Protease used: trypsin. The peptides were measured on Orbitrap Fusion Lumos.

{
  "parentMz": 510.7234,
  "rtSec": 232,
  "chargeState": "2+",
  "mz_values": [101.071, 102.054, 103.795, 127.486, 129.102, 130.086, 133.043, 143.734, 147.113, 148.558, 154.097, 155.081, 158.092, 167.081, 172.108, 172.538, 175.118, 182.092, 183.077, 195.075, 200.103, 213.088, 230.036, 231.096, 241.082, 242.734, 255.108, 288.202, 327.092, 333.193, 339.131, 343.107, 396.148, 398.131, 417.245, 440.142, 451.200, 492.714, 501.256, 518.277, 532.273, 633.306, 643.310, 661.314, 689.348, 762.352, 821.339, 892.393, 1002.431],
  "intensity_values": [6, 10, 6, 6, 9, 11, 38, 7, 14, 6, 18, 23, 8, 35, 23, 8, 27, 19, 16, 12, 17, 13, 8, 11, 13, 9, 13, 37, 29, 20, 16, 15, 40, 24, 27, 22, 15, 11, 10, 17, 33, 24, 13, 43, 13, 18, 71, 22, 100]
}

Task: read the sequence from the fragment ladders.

For precursor m/z 510.7234 and charge 2+: neutral mass 1019.432 Da.

The y ladder begins at 19.018 (water plus a proton) and is read from the C-terminus:
y1 175.118: +156.100 = R
y2 288.202: +113.084 = L/I
y3 417.245: +129.043 = E
y4 532.273: +115.028 = D
y5 661.314: +129.041 = E
y6 821.339: +160.025 = C(+57.02)
Intact peptide (MH+) less the final y ion: 199.10 = perhaps A + Q (order unknown)

The steps fix [199.10 Da]C(cam)EDELR, where a mass stands for residues that they leave open. Leu and Ile weigh the same, so both are written L.

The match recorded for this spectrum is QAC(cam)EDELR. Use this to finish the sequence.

- QA: calculated 199.096, observed 199.10
The peptide's calculated mass is 1019.434 Da.

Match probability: 0.99
Peak labels: 821.34 -> y6+ | 661.31 -> y5+ | 133.04 -> Imm-C(cam) | 288.20 -> y2+ | 532.27 -> y4+ | 417.25 -> y3+ | 175.12 -> y1+ | 172.11 -> a2+ | 182.09 -> b2-H2O+ | 200.10 -> b2+ | 183.08 -> b2-NH3+ | 343.11 -> b3-NH3+ | 643.31 -> y5-H2O+ | 102.05 -> Imm-E | 158.09 -> y1-NH3+ | 101.07 -> a1+